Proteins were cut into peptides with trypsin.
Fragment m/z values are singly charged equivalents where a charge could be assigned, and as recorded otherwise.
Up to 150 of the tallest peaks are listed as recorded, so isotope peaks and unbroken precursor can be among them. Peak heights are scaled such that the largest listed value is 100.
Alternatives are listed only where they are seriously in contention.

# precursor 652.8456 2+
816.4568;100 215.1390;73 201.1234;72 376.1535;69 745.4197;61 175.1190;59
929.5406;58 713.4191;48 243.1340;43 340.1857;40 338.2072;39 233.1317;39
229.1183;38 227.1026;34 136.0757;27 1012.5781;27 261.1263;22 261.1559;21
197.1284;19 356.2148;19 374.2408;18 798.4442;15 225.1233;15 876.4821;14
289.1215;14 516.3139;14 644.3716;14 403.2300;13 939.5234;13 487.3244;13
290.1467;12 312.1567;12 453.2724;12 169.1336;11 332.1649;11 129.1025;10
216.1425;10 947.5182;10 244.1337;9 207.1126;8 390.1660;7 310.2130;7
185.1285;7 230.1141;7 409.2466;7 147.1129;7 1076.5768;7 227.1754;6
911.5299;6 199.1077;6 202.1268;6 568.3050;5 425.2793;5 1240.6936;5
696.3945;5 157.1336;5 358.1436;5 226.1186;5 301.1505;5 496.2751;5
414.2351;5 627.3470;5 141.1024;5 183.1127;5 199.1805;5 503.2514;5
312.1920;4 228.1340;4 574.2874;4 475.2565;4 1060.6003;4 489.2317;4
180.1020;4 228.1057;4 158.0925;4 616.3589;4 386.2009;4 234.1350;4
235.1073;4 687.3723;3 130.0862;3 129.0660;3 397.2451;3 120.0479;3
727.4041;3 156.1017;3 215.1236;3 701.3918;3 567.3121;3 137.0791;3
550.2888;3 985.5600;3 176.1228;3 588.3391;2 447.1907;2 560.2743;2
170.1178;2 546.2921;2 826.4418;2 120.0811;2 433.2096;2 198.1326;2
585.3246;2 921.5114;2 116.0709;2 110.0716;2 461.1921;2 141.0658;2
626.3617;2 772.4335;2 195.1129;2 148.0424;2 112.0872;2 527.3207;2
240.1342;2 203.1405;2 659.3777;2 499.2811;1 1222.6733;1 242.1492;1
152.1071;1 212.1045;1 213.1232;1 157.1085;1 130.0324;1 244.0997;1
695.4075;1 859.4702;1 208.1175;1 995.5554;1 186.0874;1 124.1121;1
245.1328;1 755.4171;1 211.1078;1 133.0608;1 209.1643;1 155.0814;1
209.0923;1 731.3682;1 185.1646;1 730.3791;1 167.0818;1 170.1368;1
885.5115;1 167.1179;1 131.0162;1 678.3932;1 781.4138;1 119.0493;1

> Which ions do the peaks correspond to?
ion	m/z
imm(R-NH3)	112.0872
y1-H2O	157.1085
int. IA-CO	157.1336
y1-NH3	158.0925
y1	175.1190
y1 M+1	176.1228
int. IA	185.1285
int. IL-CO	199.1805
a2	201.1234
a2 M+1	202.1268
b2-H2O	211.1078
int. TQ-H2O	212.1045
int. IL	227.1754
b2	229.1183
int. TQ	230.1141
int. IM[Oxidation]-CO	233.1317
int. IM[Oxidation]-CO M+1	234.1350
int. QI	242.1492
int. IM[Oxidation]	261.1263
y2	290.1467
int. ATQ	301.1505
b3-CH4SO	312.1567
int. M[Oxidation]IA	332.1649
b3-H2O	358.1436
b3	376.1535
y3-NH3	386.2009
y3	403.2300
int. IATQ	414.2351
int. M[Oxidation]IAT	433.2096
b5-CH4SO	496.2751
y4	516.3139
b5	560.2743
y5-H2O	626.3617
y5-NH3	627.3470
y5	644.3716
y6-H2O	727.4041
y6	745.4197
y7-H2O	798.4442
y7	816.4568
y8-H2O	911.5299
y8	929.5406
y9-CH4SO	1012.5781
y9	1076.5768

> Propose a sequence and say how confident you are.
DIM[Oxidation]IATQILDR 99%

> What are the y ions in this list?
y1, y2, y3, y4, y5, y6, y7, y8 and y9.

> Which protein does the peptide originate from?
Homeobox protein prospero (LOC118275652, A0A9R0EQM1, Spodoptera frugiperda), residues 557 to 567 (other genes whose proteins hold it: 1).

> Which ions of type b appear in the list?
b2, b3 and b5.